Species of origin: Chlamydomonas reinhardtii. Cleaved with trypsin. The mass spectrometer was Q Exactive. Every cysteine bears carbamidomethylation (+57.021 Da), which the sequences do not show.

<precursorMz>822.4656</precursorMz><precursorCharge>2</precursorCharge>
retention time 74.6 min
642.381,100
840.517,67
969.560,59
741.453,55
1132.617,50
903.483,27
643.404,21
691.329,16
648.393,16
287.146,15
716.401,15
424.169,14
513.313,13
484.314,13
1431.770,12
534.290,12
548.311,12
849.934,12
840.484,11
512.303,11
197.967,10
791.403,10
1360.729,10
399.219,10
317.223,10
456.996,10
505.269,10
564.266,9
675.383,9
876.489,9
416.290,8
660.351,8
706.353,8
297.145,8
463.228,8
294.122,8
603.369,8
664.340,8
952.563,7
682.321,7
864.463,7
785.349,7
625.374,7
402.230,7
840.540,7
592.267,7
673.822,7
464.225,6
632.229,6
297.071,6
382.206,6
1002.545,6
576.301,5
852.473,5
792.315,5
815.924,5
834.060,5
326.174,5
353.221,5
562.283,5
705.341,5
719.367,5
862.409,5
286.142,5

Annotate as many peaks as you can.
y3 at 317.223, y4 at 416.290, y6 at 642.381, y7 at 741.453, y8 at 840.517, y9 at 969.560, y10 at 1132.617, y12 at 1360.729, y13 at 1431.770, y13(2+) at 716.401, b4 at 399.219, b5 at 512.303, b6 at 675.383, b8 at 903.483, b9 at 1002.545, a5 at 484.314

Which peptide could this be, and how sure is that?
LVADLYEVVPEVLGK (99%)

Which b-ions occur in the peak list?
b4, b5, b6, b8 and b9.

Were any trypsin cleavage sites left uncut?
No.